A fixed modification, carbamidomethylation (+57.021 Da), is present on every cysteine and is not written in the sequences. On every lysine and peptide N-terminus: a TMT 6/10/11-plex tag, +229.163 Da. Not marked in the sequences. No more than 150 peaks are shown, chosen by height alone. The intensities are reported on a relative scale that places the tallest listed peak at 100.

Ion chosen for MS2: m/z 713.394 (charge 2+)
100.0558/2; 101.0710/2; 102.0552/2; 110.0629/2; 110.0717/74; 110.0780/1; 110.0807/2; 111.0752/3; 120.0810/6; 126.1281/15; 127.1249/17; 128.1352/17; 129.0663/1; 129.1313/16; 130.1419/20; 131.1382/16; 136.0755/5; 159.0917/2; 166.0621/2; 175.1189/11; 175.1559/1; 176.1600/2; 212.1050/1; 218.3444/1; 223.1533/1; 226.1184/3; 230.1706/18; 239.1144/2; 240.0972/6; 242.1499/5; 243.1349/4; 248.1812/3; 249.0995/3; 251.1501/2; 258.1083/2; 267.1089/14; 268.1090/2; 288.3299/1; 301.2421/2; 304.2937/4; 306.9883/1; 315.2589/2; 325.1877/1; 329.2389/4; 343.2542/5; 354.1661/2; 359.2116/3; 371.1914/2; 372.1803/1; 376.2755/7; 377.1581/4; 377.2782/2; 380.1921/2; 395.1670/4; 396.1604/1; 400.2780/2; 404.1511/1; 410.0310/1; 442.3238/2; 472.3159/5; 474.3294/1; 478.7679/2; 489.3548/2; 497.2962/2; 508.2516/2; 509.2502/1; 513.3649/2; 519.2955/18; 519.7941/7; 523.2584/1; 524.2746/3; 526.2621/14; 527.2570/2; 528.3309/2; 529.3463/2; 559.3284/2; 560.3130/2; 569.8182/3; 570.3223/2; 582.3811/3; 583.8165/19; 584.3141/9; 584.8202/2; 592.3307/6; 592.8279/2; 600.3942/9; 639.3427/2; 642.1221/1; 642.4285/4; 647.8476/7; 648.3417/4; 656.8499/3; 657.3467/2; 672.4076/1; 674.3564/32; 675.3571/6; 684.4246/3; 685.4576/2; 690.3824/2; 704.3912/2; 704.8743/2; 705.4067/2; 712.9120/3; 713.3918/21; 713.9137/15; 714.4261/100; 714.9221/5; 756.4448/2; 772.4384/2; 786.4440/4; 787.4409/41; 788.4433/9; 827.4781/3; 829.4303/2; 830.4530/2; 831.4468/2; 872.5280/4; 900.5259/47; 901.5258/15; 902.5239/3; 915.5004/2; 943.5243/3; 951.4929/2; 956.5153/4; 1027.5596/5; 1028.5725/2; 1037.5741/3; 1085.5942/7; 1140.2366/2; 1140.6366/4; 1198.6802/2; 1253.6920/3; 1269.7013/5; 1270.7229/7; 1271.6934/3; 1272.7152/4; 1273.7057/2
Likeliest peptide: ELSDIIHEQI, 90%; alternatively ELSDIIHEQL, 5%
Chemical formula: C60[13C]4H105N14[15N]O21 | Monoisotopic mass: 1424.7714 Da | Intensity explained: 59% | Cleavages seen: 8 of 9 | Measured neutral mass: 1424.773 Da
Peak labels under the best match:
101.07 → imm Q
102.06 → imm E
110.07 → imm H
111.08 → imm H isotope
126.13 → tag reporter
127.12 → tag reporter
128.14 → tag reporter
129.13 → tag reporter
130.14 → tag reporter
131.14 → tag reporter
223.15 → internal IH-CO
230.17 → intact tag
239.11 → internal HE-CO
240.10 → internal EQ-H2O
242.15 → y2-H2O+
243.13 → y2-NH3+
249.10 → internal HE-H2O
251.15 → internal IH
258.11 → internal EQ
267.11 → internal HE
359.21 → b1+
371.19 → y3-H2O+
372.18 → y3-NH3+
377.16 → internal HEQ-H2O
380.19 → internal IHE
395.17 → internal HEQ
508.25 → y4-H2O+
519.30 → b7++
519.79 → b7++ isotope
526.26 → y4+
559.33 → b3+
583.82 → b8++
584.31 → b8++ isotope
584.82 → b8++ 2nd isotope
639.34 → y5+
647.85 → b9++
674.36 → b4+
675.36 → b4+ isotope
704.39 → p-H2O++
704.87 → p-NH3++
713.39 → p++
787.44 → b5+
788.44 → b5+ isotope
872.53 → a6+
900.53 → b6+
901.53 → b6+ isotope
902.52 → b6+ 2nd isotope
1037.57 → b7+

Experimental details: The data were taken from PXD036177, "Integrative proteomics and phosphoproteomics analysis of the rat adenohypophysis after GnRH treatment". Organism(s): Rattus norvegicus. Experimental condition: material: adenohypophysis; multiplexed conditions: negative control and GnRH (gonadorelin) treated. Digested with trypsin. Run on Q Exactive HF, fragmented with HCD.